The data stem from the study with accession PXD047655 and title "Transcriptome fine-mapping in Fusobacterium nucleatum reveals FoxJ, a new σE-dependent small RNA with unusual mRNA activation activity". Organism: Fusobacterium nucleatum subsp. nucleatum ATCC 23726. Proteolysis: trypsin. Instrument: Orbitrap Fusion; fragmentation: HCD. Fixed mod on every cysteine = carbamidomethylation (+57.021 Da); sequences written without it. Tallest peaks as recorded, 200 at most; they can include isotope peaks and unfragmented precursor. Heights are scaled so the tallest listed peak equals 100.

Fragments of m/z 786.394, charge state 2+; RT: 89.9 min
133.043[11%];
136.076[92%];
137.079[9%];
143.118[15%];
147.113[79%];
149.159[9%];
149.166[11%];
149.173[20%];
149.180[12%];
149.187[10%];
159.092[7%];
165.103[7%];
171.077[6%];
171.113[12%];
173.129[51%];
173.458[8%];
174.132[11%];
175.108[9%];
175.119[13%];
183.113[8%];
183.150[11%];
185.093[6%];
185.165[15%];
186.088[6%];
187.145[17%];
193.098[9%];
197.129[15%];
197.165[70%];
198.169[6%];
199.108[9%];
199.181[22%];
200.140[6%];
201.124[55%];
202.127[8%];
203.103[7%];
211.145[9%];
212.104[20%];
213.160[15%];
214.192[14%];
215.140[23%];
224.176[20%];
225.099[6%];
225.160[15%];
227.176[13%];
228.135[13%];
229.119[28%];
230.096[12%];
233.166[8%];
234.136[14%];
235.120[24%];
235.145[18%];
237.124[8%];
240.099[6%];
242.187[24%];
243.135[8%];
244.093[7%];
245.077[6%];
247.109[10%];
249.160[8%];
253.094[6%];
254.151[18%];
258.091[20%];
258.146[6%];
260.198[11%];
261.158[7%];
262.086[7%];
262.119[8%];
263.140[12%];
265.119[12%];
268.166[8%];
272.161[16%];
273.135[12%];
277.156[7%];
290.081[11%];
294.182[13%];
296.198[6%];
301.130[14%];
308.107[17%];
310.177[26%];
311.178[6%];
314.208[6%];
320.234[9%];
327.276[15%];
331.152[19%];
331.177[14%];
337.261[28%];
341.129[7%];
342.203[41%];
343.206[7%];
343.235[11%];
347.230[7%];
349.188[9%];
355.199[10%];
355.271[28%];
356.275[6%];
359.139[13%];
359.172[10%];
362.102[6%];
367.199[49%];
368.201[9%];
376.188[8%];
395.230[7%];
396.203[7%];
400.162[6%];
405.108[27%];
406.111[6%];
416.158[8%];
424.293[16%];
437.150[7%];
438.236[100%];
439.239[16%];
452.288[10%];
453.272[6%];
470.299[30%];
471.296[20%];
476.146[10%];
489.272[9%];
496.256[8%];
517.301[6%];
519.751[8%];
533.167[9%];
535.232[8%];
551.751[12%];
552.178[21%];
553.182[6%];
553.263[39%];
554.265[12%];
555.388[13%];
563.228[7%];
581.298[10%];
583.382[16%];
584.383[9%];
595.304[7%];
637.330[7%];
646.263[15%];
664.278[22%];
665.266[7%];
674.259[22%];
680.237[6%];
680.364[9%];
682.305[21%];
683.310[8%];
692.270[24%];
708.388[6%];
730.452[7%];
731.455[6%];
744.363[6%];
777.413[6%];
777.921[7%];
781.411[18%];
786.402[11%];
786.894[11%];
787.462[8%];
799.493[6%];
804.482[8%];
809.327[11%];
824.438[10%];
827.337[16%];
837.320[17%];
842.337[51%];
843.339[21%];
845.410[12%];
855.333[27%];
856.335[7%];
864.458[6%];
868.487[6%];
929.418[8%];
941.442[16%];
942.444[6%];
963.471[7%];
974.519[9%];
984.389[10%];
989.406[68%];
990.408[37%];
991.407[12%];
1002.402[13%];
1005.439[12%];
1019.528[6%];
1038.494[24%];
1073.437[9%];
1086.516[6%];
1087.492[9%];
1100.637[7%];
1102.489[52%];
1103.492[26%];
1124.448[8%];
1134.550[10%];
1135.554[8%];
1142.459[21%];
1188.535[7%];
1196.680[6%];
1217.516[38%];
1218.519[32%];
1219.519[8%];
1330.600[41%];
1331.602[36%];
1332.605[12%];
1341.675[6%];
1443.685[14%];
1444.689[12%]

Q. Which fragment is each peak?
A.
- y1, 147.113
- y2, 310.177
- y3, 367.199
- y4, 438.236
- y5, 553.263
- y6, 682.305
- y7, 842.337
- y8, 989.406
- y9, 1102.489
- y9^2+, 551.751
- y10, 1217.516
- y11, 1330.600
- y12, 1443.685
- b2, 242.187
- b3, 355.271
- b4, 470.299
- b5, 583.382
- b6, 730.452
- b8, 1019.528
- b9, 1134.550
- y3-H2O, 349.188
- b2-H2O, 224.176
- b2-NH3, 225.160
- b3-H2O, 337.261
- b4-H2O, 452.288
- b4-NH3, 453.272
- a2, 214.192
- a3, 327.276
- a5, 555.388
- internal LL-CO, 199.181
- internal LD-CO, 201.124
- internal LL, 227.176
- internal LD, 229.119
- internal IF-CO, 233.166
- internal DAG, 244.093
- internal ED, 245.077
- internal IF, 261.158
- internal CE-CO, 262.086
- internal CE, 290.081
- internal FC, 308.107
- internal LLD, 342.203
- internal DIF, 376.188
- internal CED, 405.108
- internal FCE, 437.150
- internal CEDA, 476.146
- internal LDIF, 489.272
- internal FCED, 552.178
- imm. C(cam), 133.043
- imm. Y, 136.076
- imm. Y iso1, 137.079
- internal LD-CO iso1, 202.127
- y2 iso1, 311.178
- internal LLD iso1, 343.206
- b3 iso1, 356.275
- y3 iso1, 368.201
- internal CED iso1, 406.111
- y4 iso1, 439.239
- internal FCED iso1, 553.182
- y5 iso1, 554.265
- b5 iso1, 584.383
- y6 iso1, 683.310
- b6 iso1, 731.455
- y7 iso1, 843.339
- y8 iso1, 990.408
- y8 iso2, 991.407
- y9 iso1, 1103.492
- b9 iso1, 1135.554
- y10 iso1, 1218.519
- y10 iso2, 1219.519
- y11 iso1, 1331.602
- y11 iso2, 1332.605
- y12 iso1, 1444.689

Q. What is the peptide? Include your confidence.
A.
1. KLLDIFCEDAGYK | 0.99

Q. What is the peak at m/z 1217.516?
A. The peak at m/z 1217.516 belongs to y10, i.e. the last 10 residues (DIFCEDAGYK), charge 1+.